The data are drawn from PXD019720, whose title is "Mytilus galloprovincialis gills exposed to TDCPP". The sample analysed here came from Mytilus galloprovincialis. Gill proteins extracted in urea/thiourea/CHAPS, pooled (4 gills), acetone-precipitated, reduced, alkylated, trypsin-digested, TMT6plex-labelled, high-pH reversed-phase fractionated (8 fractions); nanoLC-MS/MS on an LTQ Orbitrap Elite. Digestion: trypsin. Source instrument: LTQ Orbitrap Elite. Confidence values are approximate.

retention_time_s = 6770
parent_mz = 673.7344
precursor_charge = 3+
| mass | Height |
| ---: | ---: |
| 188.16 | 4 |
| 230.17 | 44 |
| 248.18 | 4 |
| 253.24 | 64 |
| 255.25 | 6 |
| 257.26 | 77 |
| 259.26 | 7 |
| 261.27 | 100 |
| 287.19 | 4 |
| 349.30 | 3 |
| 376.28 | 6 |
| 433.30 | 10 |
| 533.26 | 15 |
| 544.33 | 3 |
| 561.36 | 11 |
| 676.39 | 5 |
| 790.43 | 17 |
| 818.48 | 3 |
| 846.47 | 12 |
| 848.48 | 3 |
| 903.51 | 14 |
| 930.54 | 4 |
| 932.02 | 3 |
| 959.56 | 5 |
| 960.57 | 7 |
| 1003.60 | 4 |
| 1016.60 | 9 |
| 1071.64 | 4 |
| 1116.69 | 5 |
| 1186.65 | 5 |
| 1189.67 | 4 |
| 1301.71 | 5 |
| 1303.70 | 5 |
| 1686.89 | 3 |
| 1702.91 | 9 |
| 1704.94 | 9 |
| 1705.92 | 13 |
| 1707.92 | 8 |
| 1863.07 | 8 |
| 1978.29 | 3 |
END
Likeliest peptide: (tmt)-GMDK(tmt)LIINDQGK(tmt), probability 99%
Mods: a TMT 6/10/11-plex tag on the N-terminus, a TMT 6/10/11-plex tag on K4 and a TMT 6/10/11-plex tag on K12; Theoretical neutral mass: 2018.1803 Da; Mass error: +0.5 ppm; Cleavages seen: 9 of 11; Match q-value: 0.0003; Order not shown by the fragments: M2-D3, K4-L5
Assigned peaks: cleaved tag = 230.17; b1 = 287.19; y1 = 376.28; y2 = 433.30; b3 = 533.26; y3-17 = 544.33; y3 = 561.36; y4 = 676.39; y5 = 790.43; y6 = 903.51; b5 = 1003.60; y7 = 1016.60; b6 = 1116.69